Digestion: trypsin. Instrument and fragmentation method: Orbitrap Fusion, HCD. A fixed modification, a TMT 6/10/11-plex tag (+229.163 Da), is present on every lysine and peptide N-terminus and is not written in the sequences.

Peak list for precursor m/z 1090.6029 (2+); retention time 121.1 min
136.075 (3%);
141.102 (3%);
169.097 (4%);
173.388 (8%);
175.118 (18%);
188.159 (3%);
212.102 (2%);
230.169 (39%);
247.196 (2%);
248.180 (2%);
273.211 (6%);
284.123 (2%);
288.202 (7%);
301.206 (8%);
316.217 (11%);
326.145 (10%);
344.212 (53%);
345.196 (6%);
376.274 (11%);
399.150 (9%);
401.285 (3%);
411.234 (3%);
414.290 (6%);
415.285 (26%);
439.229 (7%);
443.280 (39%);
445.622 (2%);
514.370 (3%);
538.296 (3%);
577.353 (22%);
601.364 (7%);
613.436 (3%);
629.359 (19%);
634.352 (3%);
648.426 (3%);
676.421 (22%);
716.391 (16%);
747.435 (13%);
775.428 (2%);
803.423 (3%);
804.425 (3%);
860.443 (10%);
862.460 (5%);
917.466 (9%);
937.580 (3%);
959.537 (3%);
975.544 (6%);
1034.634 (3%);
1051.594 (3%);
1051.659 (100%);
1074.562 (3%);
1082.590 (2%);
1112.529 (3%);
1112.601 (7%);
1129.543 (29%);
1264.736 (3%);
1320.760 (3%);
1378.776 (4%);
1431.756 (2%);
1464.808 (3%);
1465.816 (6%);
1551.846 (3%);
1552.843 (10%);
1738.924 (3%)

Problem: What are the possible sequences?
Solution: NVWSSGGPDPNNIVLILR [near certain, 99%]

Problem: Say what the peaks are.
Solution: y1 at 175.118; internal PN at 212.102; tag ion at 230.169; y2 at 288.202; a1 at 316.217; internal PNN at 326.145; b1 at 344.212; y3 at 401.285; a2 at 415.285; internal PNNI at 439.229; b2 at 443.280; y4 at 514.370; internal PNNIV at 538.296; a3 at 601.364; y5 at 613.436; b3 at 629.359; b4 at 716.391; a5 at 775.428; b5 at 803.423; b5 M+1 at 804.425; b6 at 860.443; b7 at 917.466; y8-17 at 937.580; y9-17 at 1034.634; y9 at 1051.659; b9 at 1129.543; y12 at 1320.760; y14 at 1464.808; y15 at 1551.846

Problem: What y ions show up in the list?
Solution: y1, y2, y3, y4, y5, y9, y12, y14 and y15.

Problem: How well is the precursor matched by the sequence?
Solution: From the calculated m/z, 1090.6049, an error of -1.8 ppm follows.

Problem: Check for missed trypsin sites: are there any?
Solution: The peptide contains none.

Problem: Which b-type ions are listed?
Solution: b1, b2, b3, b4, b5, b6, b7 and b9.